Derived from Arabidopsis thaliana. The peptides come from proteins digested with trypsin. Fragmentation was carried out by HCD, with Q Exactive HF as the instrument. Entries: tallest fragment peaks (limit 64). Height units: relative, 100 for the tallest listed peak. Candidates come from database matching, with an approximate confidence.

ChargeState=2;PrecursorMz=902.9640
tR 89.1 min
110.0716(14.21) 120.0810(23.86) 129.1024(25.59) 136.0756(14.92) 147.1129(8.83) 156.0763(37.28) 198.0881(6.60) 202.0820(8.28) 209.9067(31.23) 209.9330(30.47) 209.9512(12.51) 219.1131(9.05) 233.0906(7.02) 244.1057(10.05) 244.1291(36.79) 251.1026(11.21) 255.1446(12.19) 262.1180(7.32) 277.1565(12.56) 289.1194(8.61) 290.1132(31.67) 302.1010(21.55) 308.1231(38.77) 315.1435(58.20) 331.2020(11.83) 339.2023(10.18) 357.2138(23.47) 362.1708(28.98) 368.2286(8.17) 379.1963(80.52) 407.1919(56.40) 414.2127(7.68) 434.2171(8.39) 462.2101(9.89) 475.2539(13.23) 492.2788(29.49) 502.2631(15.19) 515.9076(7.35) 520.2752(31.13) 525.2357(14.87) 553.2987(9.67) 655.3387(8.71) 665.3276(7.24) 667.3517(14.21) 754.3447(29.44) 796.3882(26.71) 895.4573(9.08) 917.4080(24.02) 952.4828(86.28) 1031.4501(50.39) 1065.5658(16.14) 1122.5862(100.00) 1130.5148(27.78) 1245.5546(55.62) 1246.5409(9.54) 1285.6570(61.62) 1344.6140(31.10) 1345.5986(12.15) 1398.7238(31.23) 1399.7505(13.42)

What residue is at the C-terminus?
Histidine, H.

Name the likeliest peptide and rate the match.
YSGVLYGLGVENGQIVH
Chance of being right: 99%

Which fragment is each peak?
110.07 [imm H], 136.08 [imm Y], 156.08 [y1], 233.09 [b2-H2O], 244.13 [internal SGV], 251.10 [b2], 255.14 [y2], 277.16 [internal LY], 290.11 [b3-H2O], 308.12 [b3], 357.21 [internal SGVL], 368.23 [y3], 379.20 [a4], 407.19 [b4], 492.28 [a5], 502.26 [b5-H2O], 520.28 [b5], 665.33 [b6-H2O], 667.35 [y6], 796.39 [y7], 895.46 [y8], 952.48 [y9], 1065.57 [y10], 1122.59 [y11], 1285.66 [y12], 1398.72 [y13]
Likely interfering peptide: GWAFVDVNYGGSTGYGR (2+), giving 244.11 [b2], 315.14 [b3], 462.21 [b4], 754.34 [y8], 917.41 [y9], 1031.45 [y10], 1130.51 [y11], 1245.55 [y12], 1344.61 [y13]